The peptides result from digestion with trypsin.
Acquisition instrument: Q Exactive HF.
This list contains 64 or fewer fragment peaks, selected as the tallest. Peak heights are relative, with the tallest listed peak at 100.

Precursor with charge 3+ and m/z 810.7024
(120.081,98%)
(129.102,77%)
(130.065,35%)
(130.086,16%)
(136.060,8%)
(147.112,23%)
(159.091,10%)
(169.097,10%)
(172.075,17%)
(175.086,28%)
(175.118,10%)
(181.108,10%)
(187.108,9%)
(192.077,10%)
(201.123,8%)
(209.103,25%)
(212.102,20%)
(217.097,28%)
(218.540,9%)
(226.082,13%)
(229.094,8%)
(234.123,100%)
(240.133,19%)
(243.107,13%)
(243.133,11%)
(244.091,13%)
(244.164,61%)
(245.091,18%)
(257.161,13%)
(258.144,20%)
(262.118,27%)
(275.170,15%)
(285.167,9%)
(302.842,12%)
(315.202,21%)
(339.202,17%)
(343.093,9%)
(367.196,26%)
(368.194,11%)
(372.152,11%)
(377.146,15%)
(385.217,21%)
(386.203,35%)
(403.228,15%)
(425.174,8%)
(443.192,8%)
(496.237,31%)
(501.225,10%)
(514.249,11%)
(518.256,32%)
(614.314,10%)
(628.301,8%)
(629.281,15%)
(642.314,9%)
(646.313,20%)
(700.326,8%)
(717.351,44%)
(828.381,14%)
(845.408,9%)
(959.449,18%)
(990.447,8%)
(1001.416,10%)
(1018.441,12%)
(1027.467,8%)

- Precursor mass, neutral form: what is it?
  2429.085 Da, i.e. (m/z − 1.00728) × 3.

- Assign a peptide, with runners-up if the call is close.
  NFDGNWRQPNNQNQAQDQQK [confident]

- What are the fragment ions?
  147.112: y1 +K | 275.170: y2 +Q | 403.228: y3 +Q | 518.256: y4 +D | 646.313: y5 +Q | 717.351: y6 +A | 845.408: y7 +Q | 959.449: y8 +N | 1027.467: y17++ | 262.118: b2 +NF | 377.146: b3 +D | 1018.441: b8 | 129.102: y1-H2O | 130.086: y1-NH3 | 257.161: y2-H2O | 258.144: y2-NH3 | 385.217: y3-H2O | 386.203: y3-NH3 | 501.225: y4-NH3 | 628.301: y5-H2O | 629.281: y5-NH3 | 700.326: y6-NH3 | 828.381: y7-NH3 | 990.447: y16-NH3++ | 245.091: b2-NH3 | 1001.416: b8-NH3 | 234.123: a2 | 212.102: PN internal | 229.094: NN internal | 243.107: NQ internal | 244.091: QD internal | 285.167: RQ internal | 372.152: QDQ internal | 514.249: GNWR internal | 120.081: Imm-F | 159.091: Imm-W

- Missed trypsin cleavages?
  Number missed: 1, directly after R7.

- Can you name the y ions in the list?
  y1, y2, y3, y4, y5, y6, y7, y8 and y17.

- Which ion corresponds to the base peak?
  The identity of the m/z 234.123 peak is a2: the first 2 residues (NF), charge 1+, minus CO.

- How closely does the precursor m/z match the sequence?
  Compared with the calculated m/z (810.7025), the error amounts to -0.1 ppm.